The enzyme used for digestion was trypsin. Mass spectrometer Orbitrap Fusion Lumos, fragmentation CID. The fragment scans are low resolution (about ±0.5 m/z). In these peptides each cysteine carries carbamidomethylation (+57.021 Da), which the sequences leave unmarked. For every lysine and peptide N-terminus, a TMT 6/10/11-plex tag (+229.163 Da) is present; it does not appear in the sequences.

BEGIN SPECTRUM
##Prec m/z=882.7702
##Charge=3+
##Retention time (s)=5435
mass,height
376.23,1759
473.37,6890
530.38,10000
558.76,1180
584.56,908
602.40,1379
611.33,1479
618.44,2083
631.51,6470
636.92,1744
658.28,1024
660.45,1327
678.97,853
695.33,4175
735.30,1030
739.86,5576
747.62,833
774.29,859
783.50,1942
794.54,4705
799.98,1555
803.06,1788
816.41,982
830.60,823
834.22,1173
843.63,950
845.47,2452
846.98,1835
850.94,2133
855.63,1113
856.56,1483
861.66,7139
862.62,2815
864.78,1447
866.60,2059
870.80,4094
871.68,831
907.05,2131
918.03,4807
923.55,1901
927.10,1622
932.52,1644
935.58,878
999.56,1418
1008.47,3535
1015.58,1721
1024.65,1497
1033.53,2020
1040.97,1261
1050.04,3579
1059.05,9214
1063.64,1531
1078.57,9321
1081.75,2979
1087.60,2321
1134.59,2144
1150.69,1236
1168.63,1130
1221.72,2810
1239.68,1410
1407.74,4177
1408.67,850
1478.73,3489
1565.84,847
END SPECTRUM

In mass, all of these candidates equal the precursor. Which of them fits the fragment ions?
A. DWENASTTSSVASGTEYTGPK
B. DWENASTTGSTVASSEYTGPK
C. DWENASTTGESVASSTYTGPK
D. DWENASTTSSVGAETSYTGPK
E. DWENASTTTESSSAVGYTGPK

Answer: A (DWENASTTSSVASGTEYTGPK). Tally of matched b and y ions: 21 for A, 15 for B, 13 for C, 14 for D and 11 for E.

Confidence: 0.99
Peak assignments: 530.38 -> y3+, 1078.57 -> b19-H2O++, 473.37 -> y2+, 631.51 -> y4+, 739.86 -> b12++, 918.03 -> b16-H2O++, 794.54 -> y5+, 1407.74 -> b11+, 695.33 -> b11-H2O++, 1008.47 -> b17++, 1478.73 -> b12+, 1081.75 -> y8+, 1221.72 -> b9+ or y10-H2O+, 845.47 -> b5+, 1087.60 -> b19++, 1134.59 -> b8+, 1033.53 -> b7+, 783.50 -> b13++, 923.55 -> y6+, 803.06 -> b14-H2O++, 376.23 -> y1+, 1015.58 -> b7-H2O+, 932.52 -> b6+, 927.10 -> b16++, 1063.64 -> y8-H2O+, 1024.65 -> y7+, 999.56 -> b17-H2O++, 1239.68 -> y10+, 660.45 -> b3+, 1150.69 -> y9-H2O+, 1168.63 -> y9+, 774.29 -> b4+ or b13-H2O++, 1408.67 -> b11+ 13C, 1565.84 -> b13+